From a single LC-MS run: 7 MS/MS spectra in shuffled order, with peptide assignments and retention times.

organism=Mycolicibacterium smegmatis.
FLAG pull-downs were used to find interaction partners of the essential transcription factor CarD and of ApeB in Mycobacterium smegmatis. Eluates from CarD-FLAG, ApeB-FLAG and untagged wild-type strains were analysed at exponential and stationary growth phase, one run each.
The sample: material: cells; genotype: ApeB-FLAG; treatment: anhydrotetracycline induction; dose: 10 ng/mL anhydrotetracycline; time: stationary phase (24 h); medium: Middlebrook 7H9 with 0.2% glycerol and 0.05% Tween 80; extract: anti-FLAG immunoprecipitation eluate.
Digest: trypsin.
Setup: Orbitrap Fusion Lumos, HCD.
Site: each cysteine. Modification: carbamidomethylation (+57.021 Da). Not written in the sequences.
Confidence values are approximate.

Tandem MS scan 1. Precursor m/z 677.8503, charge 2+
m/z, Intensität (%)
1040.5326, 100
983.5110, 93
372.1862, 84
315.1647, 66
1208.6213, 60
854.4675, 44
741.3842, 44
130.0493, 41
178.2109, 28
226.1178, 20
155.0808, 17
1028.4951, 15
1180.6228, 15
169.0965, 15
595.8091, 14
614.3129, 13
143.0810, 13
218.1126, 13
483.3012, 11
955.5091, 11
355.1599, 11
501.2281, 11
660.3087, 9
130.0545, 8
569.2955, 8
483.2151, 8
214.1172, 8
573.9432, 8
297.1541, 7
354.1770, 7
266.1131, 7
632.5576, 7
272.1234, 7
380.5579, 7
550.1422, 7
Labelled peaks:
218.11: y2 +AQ
315.16: y3 +P
372.19: y4 +G
501.23: y5 +E
614.31: y6 +L
1028.50: y9 +REE
143.08: b2 +AA
214.12: b3 +A
483.30: b5 +IR
741.38: b7 +EE
854.47: b8 +L
983.51: b9 +E
1040.53: b10 +G
569.30: b11++ +P
1208.62: b12 +A
130.05: y1-NH3
297.15: y3-H2O
354.18: y4-H2O
355.16: y4-NH3
483.22: y5-H2O
595.81: b12-H2O++
1180.62: a12
155.08: int. GP
169.10: int. PA
226.12: int. GPA
Proposed peptide: AAAIREELEGPAQ
Match probability: 0.99
RT (min): 26.7

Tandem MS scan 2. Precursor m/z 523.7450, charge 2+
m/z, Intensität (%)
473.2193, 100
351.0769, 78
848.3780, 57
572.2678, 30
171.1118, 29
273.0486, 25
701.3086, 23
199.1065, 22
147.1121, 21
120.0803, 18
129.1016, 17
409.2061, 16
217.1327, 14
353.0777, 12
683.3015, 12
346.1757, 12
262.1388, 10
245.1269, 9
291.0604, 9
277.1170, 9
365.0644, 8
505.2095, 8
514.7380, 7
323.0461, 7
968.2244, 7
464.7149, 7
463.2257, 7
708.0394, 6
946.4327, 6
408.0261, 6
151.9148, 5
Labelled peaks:
147.11: y1 +K
262.14: y2 +D
409.21: y3 +F
572.27: y4 +Y
701.31: y5 +E
848.38: y6 +F
473.22: y7++ +P
199.11: b2 +TP
346.18: b3 +F
129.10: y1-H2O
683.30: y5-H2O
171.11: a2
514.74: precursor-H2O++
217.13: int. PF-CO
245.13: int. PF
277.12: int. FE
120.08: imm. F
Proposed peptide: TPFEYFDK
Match probability: 0.99
RT (min): 40.2

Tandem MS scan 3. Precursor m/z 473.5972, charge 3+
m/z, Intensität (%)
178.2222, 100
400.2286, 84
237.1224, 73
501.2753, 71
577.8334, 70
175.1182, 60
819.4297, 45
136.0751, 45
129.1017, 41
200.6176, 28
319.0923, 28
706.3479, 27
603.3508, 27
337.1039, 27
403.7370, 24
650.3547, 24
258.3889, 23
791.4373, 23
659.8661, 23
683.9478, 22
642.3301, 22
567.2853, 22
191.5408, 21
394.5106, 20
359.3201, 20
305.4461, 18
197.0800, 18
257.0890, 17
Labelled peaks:
175.12: y1 +R
400.23: y3 +PQ
200.62: y3++
501.28: y4 +T
577.83: y10++
706.35: b6
819.43: b7 +L
650.35: y11-H2O++
237.12: a2
791.44: a7
136.08: imm. Y
Proposed peptide: TYDRLGLVTPQR
Match probability: 0.99
RT (min): 28.3

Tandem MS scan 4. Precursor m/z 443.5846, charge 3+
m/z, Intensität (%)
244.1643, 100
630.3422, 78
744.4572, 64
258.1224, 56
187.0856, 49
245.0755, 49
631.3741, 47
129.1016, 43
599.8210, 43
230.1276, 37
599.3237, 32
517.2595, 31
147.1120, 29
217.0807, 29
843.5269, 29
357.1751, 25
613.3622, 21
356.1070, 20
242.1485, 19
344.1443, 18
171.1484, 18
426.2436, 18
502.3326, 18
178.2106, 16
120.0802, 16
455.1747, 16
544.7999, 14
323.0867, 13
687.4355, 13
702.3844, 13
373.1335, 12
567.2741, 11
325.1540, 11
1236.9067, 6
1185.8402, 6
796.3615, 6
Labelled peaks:
147.11: y1 +K
502.33: y4 +NLK
631.37: y5 +E
744.46: y6 +L
843.53: y7 +V
242.15: b2 +IQ
357.18: b3 +D
129.10: y1-H2O
613.36: y5-H2O
599.32: y10-H2O++
599.82: y10-NH3++
567.27: b5-H2O
344.14: int. DEV
373.13: int. QDE
Proposed peptide: IQDEVLENLKK
Match probability: 0.99
RT (min): 27.9

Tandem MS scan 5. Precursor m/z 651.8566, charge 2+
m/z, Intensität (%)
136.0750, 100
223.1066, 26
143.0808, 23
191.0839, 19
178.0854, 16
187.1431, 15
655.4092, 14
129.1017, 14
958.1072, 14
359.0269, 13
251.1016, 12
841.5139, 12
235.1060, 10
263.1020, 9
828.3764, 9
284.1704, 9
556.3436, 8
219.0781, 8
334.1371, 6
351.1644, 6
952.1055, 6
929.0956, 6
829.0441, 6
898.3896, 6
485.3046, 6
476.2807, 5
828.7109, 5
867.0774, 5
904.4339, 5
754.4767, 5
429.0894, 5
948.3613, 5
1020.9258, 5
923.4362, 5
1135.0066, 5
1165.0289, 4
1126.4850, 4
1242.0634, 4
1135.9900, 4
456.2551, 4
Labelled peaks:
485.30: y5
556.34: y6 +A
655.41: y7 +V
754.48: y8 +V
841.51: y9 +S
263.10: b2 +DF
334.14: b3 +A
129.10: y1-H2O
476.28: y10-H2O++
235.11: a2
Proposed peptide: DFAQSVVAPVAAK
Match probability: 0.99
RT (min): 40.3

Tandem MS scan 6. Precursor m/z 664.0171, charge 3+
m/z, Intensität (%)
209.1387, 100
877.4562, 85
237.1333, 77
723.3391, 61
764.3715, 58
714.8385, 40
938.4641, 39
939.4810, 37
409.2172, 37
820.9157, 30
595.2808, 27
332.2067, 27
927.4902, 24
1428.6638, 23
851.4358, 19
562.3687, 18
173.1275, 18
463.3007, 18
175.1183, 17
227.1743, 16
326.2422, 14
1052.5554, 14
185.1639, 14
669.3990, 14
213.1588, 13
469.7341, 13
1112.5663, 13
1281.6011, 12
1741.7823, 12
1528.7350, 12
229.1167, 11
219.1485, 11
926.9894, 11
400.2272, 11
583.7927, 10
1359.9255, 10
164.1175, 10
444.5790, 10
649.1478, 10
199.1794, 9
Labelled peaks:
175.12: y1 +R
409.22: y3 +AY
595.28: y5 +AD
723.34: y6 +Q
851.44: y7 +K
938.46: y8 +S
469.73: y8++
583.79: y10++ +DL
1281.60: y11 +D
1428.66: y12 +F
714.84: y12++
764.37: y13++ +V
820.92: y14++ +I
877.46: y15++ +L
926.99: y16++ +V
237.13: b2 +HV
463.30: b4 +LI
562.37: b5 +V
939.48: b8 +FDD
332.21: b3-H2O
209.14: a2
185.16: int. VL-CO
199.18: int. LI-CO
213.16: int. VL
227.17: int. LI
229.12: int. DL
326.24: int. VLI
927.49: y16++ 13C
Proposed peptide: HVLIVFDDLSKQADAYR
Match probability: 0.99
RT (min): 46.0

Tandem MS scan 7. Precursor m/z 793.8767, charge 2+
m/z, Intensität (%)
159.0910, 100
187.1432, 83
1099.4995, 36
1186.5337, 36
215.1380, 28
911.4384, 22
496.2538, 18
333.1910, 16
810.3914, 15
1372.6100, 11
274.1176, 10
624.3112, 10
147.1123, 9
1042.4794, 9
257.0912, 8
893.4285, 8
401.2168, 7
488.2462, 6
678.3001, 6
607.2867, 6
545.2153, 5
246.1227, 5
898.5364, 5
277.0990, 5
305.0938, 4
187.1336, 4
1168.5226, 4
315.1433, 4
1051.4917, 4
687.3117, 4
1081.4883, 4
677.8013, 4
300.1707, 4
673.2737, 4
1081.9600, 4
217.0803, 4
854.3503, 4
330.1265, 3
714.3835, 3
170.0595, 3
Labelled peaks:
147.11: y1 +K
333.19: y2 +W
496.25: y3 +Y
624.31: y4 +Q
810.39: y5 +W
911.44: y6 +T
1042.48: y7 +M
1099.50: y8 +G
1186.53: y9 +S
1372.61: y10 +W
215.14: b2 +TL
401.22: b3 +W
488.25: b4 +S
607.29: y4-NH3
893.43: y6-H2O
1081.49: y8-H2O
1168.52: y9-H2O
677.80: y10-H2O++
678.30: y10-NH3++
187.14: a2
246.12: int. WS-CO
274.12: int. WS
300.17: int. LW
315.14: int. WQ
159.09: imm. W
Proposed peptide: TLWSGMTWQYWK
Match probability: 0.99
RT (min): 64.1